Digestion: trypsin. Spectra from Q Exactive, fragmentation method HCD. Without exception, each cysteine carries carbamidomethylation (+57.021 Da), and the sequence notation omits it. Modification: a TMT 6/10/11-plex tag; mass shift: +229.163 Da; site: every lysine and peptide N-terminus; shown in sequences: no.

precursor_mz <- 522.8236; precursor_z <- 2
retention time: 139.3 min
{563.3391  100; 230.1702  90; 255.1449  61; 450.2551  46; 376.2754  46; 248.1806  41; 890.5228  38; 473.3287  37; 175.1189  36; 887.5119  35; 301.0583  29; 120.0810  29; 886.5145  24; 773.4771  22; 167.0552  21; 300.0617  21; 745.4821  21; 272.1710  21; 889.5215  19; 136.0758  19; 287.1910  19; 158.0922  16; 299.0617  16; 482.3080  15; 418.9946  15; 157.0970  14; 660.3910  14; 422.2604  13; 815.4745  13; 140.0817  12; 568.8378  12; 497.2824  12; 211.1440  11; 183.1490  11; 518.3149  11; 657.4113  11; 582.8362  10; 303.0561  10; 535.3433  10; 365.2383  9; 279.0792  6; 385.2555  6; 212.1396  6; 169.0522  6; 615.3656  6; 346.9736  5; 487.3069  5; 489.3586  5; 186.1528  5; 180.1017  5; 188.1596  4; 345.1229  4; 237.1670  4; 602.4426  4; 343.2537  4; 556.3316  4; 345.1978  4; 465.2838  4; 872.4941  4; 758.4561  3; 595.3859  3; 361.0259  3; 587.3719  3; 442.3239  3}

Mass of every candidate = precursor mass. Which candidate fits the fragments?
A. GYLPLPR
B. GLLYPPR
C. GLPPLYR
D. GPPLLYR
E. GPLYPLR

A, that is, GYLPLPR. Matching b and y ions: 10 for A, 5 for B, 3 for C, 3 for D and 5 for E.

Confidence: confident, 99%
Assignments:
563.34 → b3
230.17 → intact tag
255.14 → y2-NH3
450.26 → b2
175.12 → y1
773.48 → b5
745.48 → a5
272.17 → y2
136.08 → immonium Y
287.19 → b1
158.09 → y1-NH3
482.31 → y4
660.39 → b4
422.26 → a2
535.34 → a3
385.26 → y3
465.28 → y4-NH3
758.46 → y6